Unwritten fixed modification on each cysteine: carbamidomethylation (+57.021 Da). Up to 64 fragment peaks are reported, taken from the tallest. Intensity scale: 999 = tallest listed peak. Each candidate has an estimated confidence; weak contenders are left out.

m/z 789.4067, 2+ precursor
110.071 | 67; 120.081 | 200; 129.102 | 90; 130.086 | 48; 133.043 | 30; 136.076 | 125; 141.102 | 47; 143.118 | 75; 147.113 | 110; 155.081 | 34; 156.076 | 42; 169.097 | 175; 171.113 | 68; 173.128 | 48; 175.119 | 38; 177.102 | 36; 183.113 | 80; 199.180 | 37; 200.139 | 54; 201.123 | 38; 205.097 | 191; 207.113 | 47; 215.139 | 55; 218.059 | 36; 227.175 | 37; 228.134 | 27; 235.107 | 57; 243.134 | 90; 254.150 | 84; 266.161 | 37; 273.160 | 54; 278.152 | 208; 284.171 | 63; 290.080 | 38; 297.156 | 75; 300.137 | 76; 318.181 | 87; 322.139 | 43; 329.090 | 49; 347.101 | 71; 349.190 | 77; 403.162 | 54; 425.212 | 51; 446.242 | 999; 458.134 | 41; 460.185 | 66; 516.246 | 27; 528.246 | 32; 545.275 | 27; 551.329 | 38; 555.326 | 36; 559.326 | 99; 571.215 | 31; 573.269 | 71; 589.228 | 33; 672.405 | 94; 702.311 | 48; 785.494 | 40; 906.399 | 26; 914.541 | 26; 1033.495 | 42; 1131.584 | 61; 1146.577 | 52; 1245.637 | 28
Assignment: FGLEGCEILIPAMK
Probability correct: 99%
Runners-up: none close
Mods: only the fixed ones
Chemical formula: C71H116N16O20S2
Calculated mass: 1576.7993 Da
Cleavages seen: 11 of 13
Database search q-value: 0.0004
Measured neutral mass: 1576.799 Da
Assigned peaks: 446.242 (y4); 278.152 (y2); 120.081 (Imm-F); 205.097 (b2); 169.097 (int PA); 147.113 (y1); 559.326 (y5); 672.405 (y6); 129.102 (y1-H2O); 243.134 (int LE); 318.181 (b3); 349.190 (y3); 300.137 (int PAM); 143.118 (int GL-CO); 347.101 (int EGC); 171.113 (int GL); 460.185 (int LEGC); 1131.584 (y10); 215.139 (int LE-CO); 403.162 (int CEI); 329.090 (int EGC-H2O); 130.086 (y1-NH3); 141.102 (int PA-CO); 785.494 (y7); 290.080 (int CE); 227.175 (int IL); 199.180 (int IL-CO); 218.059 (int GC); 177.102 (a2); 133.043 (Imm-C(cam)); 516.246 (int CEIL); 906.399 (b8); 914.541 (y8)

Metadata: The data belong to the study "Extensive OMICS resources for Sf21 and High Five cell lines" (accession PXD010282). Species in the dataset: Spodoptera frugiperda and Trichoplusia ni. Sample details: strain: Sf21; material: cells; extract: tryptic peptides, high pH reversed-phase prefractionated; method: MaxQuant Andromeda peak list, HCD FTMS. Proteins were cut into peptides with trypsin. Fragment m/z values are singly charged equivalents where a charge could be assigned, and as recorded otherwise.